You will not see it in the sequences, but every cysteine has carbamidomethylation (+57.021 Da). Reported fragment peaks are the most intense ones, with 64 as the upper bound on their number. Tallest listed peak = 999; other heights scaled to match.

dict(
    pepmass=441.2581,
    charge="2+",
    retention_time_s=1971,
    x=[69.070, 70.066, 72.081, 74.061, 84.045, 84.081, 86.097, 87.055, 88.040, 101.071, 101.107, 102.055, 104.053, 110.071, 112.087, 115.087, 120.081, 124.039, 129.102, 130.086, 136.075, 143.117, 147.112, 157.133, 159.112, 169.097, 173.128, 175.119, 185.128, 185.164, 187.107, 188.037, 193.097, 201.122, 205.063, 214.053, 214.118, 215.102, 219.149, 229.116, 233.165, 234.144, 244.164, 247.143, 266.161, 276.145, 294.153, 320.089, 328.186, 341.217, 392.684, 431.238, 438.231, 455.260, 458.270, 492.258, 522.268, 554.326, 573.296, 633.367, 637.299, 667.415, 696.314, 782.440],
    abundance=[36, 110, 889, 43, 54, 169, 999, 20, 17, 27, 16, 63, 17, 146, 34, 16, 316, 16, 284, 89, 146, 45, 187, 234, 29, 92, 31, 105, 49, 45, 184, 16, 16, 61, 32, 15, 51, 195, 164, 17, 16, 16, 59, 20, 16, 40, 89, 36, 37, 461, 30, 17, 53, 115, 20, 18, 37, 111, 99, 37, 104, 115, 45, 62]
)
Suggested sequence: VDIVNPPK
Reliability: confident
Modifications: none
Precursor error: -0.2 ppm
Backbone bonds with an ion: 7 of 7
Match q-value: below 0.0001
From protein: Glucosidase II subunit alpha (A0A7M6URH4)
Measured neutral mass: 880.502 Da
Assignments: 70.066: imm P, 72.081: imm V, 84.081: imm K-NH3, 86.097: imm L/I, 87.055: imm N, 88.040: imm D, 101.107: imm K, 129.102: y1-H2O, 130.086: y1-NH3, 147.112: y1, 187.107: a2, 201.122: internal DI-CO, 214.118: internal VN, 215.102: b2, 229.116: internal DI, 244.164: y2, 328.186: b3, 341.217: y3, 438.231: y4-NH3, 455.260: y4, 554.326: y5, 667.415: y6, 782.440: y7

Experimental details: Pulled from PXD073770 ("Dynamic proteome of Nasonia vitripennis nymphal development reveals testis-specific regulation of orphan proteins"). The biological source of the sample is Nasonia vitripennis. The peptides result from digestion with trypsin. Analysis was carried out on Q Exactive HF.